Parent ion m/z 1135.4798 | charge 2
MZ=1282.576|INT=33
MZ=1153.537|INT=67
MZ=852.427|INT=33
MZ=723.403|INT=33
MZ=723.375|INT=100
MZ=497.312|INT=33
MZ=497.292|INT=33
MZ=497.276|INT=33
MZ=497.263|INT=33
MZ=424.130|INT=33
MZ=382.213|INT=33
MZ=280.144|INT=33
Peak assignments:
497.276 y(5)
723.375 y(7)
852.427 y(8)
1282.576 y(12)
Possible peptides:
1. VDAGDGDDGWEGDEEPEPAGPR (about even)

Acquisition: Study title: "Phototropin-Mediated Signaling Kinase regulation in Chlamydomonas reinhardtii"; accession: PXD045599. The analysed material came from Chlamydomonas reinhardtii. Digest: trypsin. For these measurements the instrument was TripleTOF 5600.